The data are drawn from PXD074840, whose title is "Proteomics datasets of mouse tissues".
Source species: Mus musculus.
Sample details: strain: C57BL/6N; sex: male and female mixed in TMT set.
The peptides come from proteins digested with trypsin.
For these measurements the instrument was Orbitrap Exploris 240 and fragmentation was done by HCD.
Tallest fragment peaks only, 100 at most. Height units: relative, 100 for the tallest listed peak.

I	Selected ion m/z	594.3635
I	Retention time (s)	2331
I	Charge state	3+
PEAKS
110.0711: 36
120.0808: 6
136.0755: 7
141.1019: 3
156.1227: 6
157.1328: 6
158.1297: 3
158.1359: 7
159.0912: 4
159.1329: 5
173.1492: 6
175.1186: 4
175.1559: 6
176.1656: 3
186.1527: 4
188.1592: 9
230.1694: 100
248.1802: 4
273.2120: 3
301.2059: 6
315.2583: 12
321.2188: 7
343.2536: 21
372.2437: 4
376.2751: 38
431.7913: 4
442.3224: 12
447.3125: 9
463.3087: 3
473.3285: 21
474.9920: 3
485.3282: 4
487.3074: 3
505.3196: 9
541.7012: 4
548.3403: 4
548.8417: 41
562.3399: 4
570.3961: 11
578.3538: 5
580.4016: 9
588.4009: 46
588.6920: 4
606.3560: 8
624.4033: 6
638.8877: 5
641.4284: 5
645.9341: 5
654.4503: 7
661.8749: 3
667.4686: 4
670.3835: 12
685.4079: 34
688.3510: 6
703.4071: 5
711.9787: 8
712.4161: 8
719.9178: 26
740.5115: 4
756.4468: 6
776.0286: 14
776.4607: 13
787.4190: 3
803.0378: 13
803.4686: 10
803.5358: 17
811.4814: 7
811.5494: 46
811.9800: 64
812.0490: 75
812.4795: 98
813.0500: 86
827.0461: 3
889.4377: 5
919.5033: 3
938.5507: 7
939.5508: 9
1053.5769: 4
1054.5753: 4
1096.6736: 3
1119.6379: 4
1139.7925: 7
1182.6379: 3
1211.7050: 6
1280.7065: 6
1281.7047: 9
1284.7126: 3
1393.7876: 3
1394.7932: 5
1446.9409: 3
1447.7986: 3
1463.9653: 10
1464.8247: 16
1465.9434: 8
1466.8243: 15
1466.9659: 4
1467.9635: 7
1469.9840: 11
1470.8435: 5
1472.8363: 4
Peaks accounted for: 376.2751: y1 +K[TMT6plex], 505.3196: y2 +E, 431.7913: y3++ +K[TMT6plex], 1096.6736: y5 +AY, 548.8417: y5++, 1211.7050: y6 +D, 606.3560: y6++, 670.3835: y7++ +Q, 719.9178: y8++ +V, 343.2536: b1 +[TMT6plex]-I, 442.3224: b2 +V, 685.4079: b4 +QD, 756.4468: b5 +A, 919.5033: b6 +Y, 638.8877: b7++ +K[TMT6plex], 703.4071: b8++ +E, 487.3074: y2-H2O, 661.8749: y7-NH3++, 315.2583: a1, 588.6920: precursor-NH3+++, 136.0755: immonium Y, 230.1694: tag ion
Proposed peptide: [TMT6plex]-IVQDAYK[TMT6plex]EK[TMT6plex] (99%)
Modified residues: a TMT 6/10/11-plex tag on the N-terminus, a TMT 6/10/11-plex tag on K7 and a TMT 6/10/11-plex tag on K9 | Calculated mass: 1780.0703 Da | Precursor mass error: -0.9 ppm | Matched intensity: 28% | Backbone bonds with an ion: 8 of 8 | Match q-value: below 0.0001 | Taxon: Mus musculus | Order not fixed by the main ion series: none